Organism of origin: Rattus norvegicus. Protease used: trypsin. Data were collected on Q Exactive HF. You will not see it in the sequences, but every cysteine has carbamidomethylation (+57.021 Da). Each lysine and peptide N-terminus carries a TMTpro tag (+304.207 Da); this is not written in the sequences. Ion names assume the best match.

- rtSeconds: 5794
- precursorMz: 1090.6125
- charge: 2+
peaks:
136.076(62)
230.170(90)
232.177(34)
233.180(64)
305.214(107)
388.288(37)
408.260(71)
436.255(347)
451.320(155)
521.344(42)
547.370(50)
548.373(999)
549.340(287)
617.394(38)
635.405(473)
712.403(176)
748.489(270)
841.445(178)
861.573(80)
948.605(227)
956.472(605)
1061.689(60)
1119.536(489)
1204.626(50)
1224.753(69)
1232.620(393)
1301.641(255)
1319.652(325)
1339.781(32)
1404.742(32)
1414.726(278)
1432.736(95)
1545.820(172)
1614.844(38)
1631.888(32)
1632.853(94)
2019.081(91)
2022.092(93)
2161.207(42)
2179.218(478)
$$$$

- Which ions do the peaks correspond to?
  y_1 451.32
y_2 548.37
y_3 635.41
y_4 748.49
y_5 861.57
y_6 948.61
y_7 1061.69
y_8 1224.75
y_9 1339.78
y_11 1631.89
b_1 436.26
b_2 549.34
b_3 712.40
b_4 841.45
b_5 956.47
b_6 1119.54
b_7 1232.62
b_8 1319.65
b_9 1432.74
b_10 1545.82
b_11 1632.85
y_3-18 617.39
b_8-18 1301.64
b_9-18 1414.73
b_11-18 1614.84
a_1 408.26
a_2 521.34
a_7 1204.63
a_9 1404.74
imm(Y) 136.08
whole tag 305.21

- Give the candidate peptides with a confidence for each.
  MIYEDYISILSPK, probability 0.99

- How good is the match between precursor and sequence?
  Referenced to the computed m/z of 1090.6121, the error is +0.4 ppm.

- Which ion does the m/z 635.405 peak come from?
  The annotation at m/z 635.405 is y_3, which stands for the last 3 residues (SPK), charge 1+.